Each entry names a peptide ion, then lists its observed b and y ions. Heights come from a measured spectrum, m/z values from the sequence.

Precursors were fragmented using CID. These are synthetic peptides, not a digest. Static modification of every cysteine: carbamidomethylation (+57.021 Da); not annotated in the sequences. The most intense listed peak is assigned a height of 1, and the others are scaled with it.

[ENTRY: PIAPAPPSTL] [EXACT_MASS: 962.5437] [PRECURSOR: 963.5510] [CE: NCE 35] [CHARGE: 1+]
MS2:
514.287(1.00) [y5]
682.377(0.43) [y7]
753.414(0.30) [y8]
832.456(0.14) [b9]
731.409(0.04) [b8]
450.271(0.03) [b5]
417.234(0.02) [y4]
547.324(0.02) [b6]
585.324(0.02) [y6]
379.234(0.01) [b4]

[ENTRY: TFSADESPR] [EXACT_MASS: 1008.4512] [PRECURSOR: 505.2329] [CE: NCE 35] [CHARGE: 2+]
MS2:
761.342(1.00) [y7]
249.123(0.27) [b2]
488.246(0.22) [y4]
603.273(0.15) [y5]
359.204(0.13) [y3]
674.310(0.11) [y6]
381.175(0.06) [y7 2+]
651.262(0.05) [b6]
336.155(0.04) [b3]
407.193(0.04) [b4]
454.709(0.04) [y8 2+]
522.219(0.04) [b5]

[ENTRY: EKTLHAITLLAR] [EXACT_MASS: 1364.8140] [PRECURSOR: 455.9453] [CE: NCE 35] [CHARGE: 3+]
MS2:
573.372(1.00) [y5]
554.846(0.55) [y10 2+]
359.193(0.38) [b3]
472.277(0.34) [b4]
686.456(0.23) [y6]
379.250(0.14) [y7 2+]
447.780(0.13) [y8 2+]
757.493(0.13) [y7]
246.156(0.11) [y2]
504.322(0.11) [y9 2+]
397.232(0.07) [b7 2+]
287.190(0.06) [y5 2+]
340.690(0.05) [b6 2+]
560.840(0.04) [b10 2+]
175.119(0.03) [y1]
343.732(0.03) [y6 2+]
609.336(0.03) [b5]
236.666(0.02) [y4 2+]
305.171(0.02) [b5 2+]
596.358(0.01) [b11 2+]
680.373(0.01) [b6]

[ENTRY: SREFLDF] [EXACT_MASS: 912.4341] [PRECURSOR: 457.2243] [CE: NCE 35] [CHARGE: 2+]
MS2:
748.362(1.00) [b6]
633.336(0.67) [b5]
281.113(0.54) [y2]
166.086(0.44) [y1]
374.685(0.14) [b6 2+]
520.251(0.11) [b4]
394.197(0.07) [y3]
244.140(0.03) [b2]
670.308(0.03) [y5]
317.171(0.02) [b5 2+]
373.183(0.02) [b3]
413.708(0.02) [y6 2+]
541.266(0.02) [y4]

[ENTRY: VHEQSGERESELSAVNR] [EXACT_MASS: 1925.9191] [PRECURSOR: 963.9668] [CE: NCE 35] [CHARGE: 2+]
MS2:
781.382(1.00) [y14 2+]
659.383(0.62) [y6]
875.458(0.57) [y8]
1268.550(0.55) [b11]
1004.501(0.43) [y9]
876.911(0.31) [b16 2+]
923.433(0.29) [b8]
1752.815(0.29) [b16]
767.332(0.26) [b7]
770.355(0.24) [b14 2+]
1160.602(0.24) [y10]
1052.476(0.21) [b9]
366.177(0.19) [b3]
581.268(0.17) [b5]
1381.634(0.17) [b12]
691.321(0.14) [b12 2+]
845.903(0.14) [y15 2+]
1638.772(0.14) [b15]
459.267(0.12) [y4]
914.433(0.12) [y16 2+]
1539.703(0.12) [b14]
546.299(0.10) [y5]
673.837(0.10) [y12 2+]
717.353(0.10) [y13 2+]
819.890(0.10) [b15 2+]
1468.666(0.10) [b13]
494.236(0.07) [b4]
788.426(0.07) [y7]
388.230(0.05) [y3]
570.257(0.05) [b10 2+]
638.289(0.05) [b6]
645.326(0.05) [y11 2+]
734.837(0.05) [b13 2+]
1139.508(0.05) [b10]
1433.698(0.05) [y13]

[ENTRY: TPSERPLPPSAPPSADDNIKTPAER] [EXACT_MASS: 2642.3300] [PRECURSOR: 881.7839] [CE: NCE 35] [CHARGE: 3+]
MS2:
755.878(1.00) [y14 2+]
1133.595(0.38) [b11]
800.902(0.23) [b16 2+]
701.394(0.18) [y6]
1135.077(0.17) [b22 2+]
573.299(0.16) [y5]
472.251(0.14) [y4]
781.420(0.14) [b7]
931.966(0.14) [y18 2+]
522.278(0.09) [y9 2+]
1414.733(0.09) [b14]
791.397(0.08) [y15 2+]
971.979(0.08) [b19 2+]
1158.575(0.08) [y10]
1043.548(0.07) [y9]
1086.550(0.07) [b21 2+]
567.301(0.06) [b11 2+]
707.870(0.06) [b14 2+]
1037.034(0.06) [y20 2+]
1062.558(0.06) [b10]
1413.697(0.06) [y13]
464.764(0.05) [y8 2+]
814.478(0.05) [y7]
834.913(0.05) [y16 2+]
928.521(0.05) [y8]
1036.026(0.05) [b20 2+]
1115.085(0.05) [y21 2+]
615.310(0.04) [y11 2+]
1510.750(0.04) [y14]
571.283(0.03) [b5]
664.354(0.03) [b13 2+]
858.415(0.03) [b17 2+]
915.437(0.03) [b18 2+]
988.508(0.03) [y19 2+]
1229.612(0.03) [y11]
1230.648(0.03) [b12]
1600.797(0.03) [b16]
531.783(0.02) [b10 2+]
1170.595(0.02) [b23 2+]
1316.644(0.02) [y12]
658.826(0.01) [y12 2+]
668.336(0.01) [b6]
1179.606(0.01) [y22 2+]
1235.116(0.01) [b24 2+]

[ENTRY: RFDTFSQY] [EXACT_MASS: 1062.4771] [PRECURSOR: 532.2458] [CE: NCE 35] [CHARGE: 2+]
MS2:
882.410(1.00) [b7]
441.709(0.49) [b7 2+]
667.320(0.44) [b5]
182.081(0.40) [y1]
754.352(0.28) [b6]
397.172(0.19) [y3]
310.140(0.11) [y2]
377.680(0.09) [b6 2+]
419.204(0.09) [b3]
520.251(0.09) [b4]
544.240(0.03) [y4]
334.164(0.02) [b5 2+]
645.288(0.02) [y5]
760.315(0.02) [y6]
907.383(0.02) [y7]
304.177(0.01) [b2]

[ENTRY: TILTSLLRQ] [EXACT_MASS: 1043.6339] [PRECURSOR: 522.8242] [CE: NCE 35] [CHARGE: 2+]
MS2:
830.509(1.00) [y7]
416.262(0.82) [y3]
898.572(0.68) [b8]
449.790(0.47) [b8 2+]
717.425(0.39) [y6]
215.139(0.32) [b2]
303.178(0.32) [y2]
328.223(0.26) [b3]
616.378(0.24) [y5]
516.303(0.18) [b5]
429.271(0.16) [b4]
629.387(0.16) [b6]
742.471(0.11) [b7]
308.692(0.05) [y5 2+]
529.346(0.05) [y4]
359.216(0.03) [y6 2+]